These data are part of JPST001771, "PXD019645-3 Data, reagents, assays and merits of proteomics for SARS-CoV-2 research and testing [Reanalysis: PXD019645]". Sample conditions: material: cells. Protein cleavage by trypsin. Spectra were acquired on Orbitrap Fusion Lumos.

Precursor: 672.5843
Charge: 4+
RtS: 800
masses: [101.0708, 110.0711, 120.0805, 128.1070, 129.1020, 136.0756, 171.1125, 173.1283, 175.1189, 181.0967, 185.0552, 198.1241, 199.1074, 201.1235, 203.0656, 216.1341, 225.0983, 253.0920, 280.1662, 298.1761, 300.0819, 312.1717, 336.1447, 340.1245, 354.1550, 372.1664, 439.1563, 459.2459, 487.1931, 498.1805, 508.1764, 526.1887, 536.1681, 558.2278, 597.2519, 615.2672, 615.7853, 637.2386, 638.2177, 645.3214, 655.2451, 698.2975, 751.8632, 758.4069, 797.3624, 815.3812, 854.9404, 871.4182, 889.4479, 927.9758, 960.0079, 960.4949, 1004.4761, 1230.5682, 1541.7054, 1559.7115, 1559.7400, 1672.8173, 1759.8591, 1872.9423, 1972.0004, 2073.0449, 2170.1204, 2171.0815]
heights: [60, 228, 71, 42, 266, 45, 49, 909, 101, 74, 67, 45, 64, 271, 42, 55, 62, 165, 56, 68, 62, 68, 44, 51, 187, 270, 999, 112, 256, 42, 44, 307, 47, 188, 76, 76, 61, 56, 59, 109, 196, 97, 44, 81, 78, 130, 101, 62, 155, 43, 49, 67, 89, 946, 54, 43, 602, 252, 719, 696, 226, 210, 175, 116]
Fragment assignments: {"175.1189": "y1+ +R", "459.2459": "y3+ +FH", "645.3214": "y4+ +W", "758.4069": "y5+ +L", "889.4479": "y6+ +M", "1004.4761": "y7+ +D", "1230.5682": "y9+ +PE", "615.7853": "y9++", "751.8632": "y12++ +GSK", "1559.7400": "y13+ +G", "1672.8173": "y14+ +I", "1759.8591": "y15+ +S", "1872.9423": "y16+ +L", "1972.0004": "y17+ +V", "2073.0449": "y18+ +T", "2170.1204": "y19+ +P", "201.1235": "b2+ +TV", "615.2672": "b6+", "815.3812": "b8+ +TV", "871.4182": "y15-H2O++", "927.9758": "y16-H2O++", "597.2519": "b6-H2O+", "698.2975": "b7-H2O+", "797.3624": "b8-H2O+", "173.1283": "a2+", "171.1125": "int. IG", "181.0967": "int. PT-H2O", "185.0552": "int. DS-H2O", "198.1241": "int. SK-H2O", "199.1074": "int. PT", "203.0656": "int. DS", "216.1341": "int. SK", "280.1662": "int. PTV-H2O", "298.1761": "int. PTV", "110.0711": "immonium H", "120.0805": "immonium F"}
Rank 1: TVDSDPTVLSIGGSKPEDMLWFHR
Estimated confidence: 99%
Mods: none | Molecular formula: C119H183N31O38S | Calculated monoisotopic mass: 2686.3061 Da | Precursor mass error: +0.7 ppm | Intensity explained: 64% | Bonds covered: 16 of 23 | Residues whose order the peaks leave open: T1-V2, D3-D5, G13-K15, P16-E17, F22-H23